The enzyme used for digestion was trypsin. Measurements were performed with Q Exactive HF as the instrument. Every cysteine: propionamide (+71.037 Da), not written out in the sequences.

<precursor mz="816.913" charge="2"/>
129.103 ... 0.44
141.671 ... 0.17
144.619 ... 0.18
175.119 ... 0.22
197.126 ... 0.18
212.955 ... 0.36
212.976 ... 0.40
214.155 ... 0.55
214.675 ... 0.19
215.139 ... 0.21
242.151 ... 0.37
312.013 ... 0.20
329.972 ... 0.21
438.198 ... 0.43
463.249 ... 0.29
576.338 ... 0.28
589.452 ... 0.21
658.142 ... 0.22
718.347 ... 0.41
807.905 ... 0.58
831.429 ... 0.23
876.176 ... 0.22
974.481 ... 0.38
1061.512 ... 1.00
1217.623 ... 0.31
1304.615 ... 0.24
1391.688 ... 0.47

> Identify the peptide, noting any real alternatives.
QLSSGVSE[Methyl]IQQTADR
Match probability: 90%
Lower-ranked matches: none

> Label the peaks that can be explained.
175.12 = y1, 214.16 = a2, 242.15 = b2, 718.35 = y6, 807.91 = precursor-H2O++, 831.43 = y7, 974.48 = y8, 1061.51 = y9, 1217.62 = y11, 1391.69 = y13

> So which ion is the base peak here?
It is y9 at m/z 1061.512: the last 9 residues (SEIQQTADR), charge 1+.

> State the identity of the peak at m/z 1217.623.
The peak at m/z 1217.623 is y11: the last 11 residues (GVSEIQQTADR), charge 1+.

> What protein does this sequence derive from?
Heat shock protein beta-1 (HSPB1, Q3T149), residues 76 to 90.